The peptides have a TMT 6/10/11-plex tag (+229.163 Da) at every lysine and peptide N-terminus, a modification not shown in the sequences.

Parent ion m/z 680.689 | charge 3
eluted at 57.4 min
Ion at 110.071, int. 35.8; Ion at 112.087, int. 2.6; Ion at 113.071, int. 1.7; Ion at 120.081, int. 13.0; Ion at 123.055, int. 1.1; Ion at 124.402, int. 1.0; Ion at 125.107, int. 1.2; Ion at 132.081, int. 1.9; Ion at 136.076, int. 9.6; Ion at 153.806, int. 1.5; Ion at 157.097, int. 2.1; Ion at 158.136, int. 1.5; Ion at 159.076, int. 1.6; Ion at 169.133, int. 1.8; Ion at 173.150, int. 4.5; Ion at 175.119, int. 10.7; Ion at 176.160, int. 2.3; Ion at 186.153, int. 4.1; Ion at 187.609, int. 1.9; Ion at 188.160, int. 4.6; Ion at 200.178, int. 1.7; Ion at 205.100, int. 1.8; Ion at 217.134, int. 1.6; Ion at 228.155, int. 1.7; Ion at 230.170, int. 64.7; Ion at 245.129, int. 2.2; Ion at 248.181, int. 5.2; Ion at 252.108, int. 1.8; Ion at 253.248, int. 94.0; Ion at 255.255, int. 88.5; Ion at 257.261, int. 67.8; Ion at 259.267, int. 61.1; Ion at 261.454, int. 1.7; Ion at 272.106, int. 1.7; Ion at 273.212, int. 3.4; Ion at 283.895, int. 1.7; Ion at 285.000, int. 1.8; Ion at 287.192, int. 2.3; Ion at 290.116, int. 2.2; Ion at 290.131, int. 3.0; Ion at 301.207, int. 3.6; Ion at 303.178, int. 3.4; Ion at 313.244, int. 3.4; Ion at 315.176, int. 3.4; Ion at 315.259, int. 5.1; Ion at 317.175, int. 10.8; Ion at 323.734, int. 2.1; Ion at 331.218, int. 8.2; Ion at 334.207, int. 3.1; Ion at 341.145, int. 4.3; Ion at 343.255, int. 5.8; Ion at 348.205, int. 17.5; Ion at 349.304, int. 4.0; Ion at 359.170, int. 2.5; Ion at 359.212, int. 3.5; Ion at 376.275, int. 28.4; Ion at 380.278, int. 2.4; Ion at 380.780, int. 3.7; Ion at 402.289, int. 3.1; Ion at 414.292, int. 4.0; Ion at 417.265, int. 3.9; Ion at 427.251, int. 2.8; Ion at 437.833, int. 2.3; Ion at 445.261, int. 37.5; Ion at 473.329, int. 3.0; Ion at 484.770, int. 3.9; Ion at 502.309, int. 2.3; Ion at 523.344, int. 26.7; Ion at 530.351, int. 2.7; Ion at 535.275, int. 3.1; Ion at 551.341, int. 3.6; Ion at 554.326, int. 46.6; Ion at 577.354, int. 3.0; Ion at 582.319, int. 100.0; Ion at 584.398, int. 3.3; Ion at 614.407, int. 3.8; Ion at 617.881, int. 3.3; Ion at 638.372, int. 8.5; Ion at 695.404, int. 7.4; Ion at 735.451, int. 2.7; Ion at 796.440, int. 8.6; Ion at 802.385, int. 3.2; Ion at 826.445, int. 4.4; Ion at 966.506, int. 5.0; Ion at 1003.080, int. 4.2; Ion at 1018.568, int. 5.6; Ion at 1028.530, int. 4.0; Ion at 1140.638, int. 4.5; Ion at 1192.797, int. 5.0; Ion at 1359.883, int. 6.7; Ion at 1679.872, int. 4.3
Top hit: TNHIMWTMGTDFK
Assignment confidence: secure, 99%
Mods: only the fixed ones; Elemental formula: C86[13C]8H144N20[15N]2O24S2; Matched intensity: 44%; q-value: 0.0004
Fragment assignments:
110.071  imm. H
120.081  imm. F
230.170  cleaved tag
272.106  internal TMG-H2O
290.116  internal TMG
331.218  b1
348.205  b4++
376.275  y1
417.265  a2
427.251  b2-H2O
445.261  b2
523.344  y2
554.326  a3
582.319  b3
638.372  y3
695.404  b4
796.440  y5
826.445  b5
1028.530  y7

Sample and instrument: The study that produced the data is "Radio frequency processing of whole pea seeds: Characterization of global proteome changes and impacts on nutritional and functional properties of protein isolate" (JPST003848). Sample source (organism): Lathyrus oleraceus subsp. oleraceus. Experimental condition: material: seed protein isolate. The digesting enzyme was trypsin. Mass spectrometer: Q Exactive.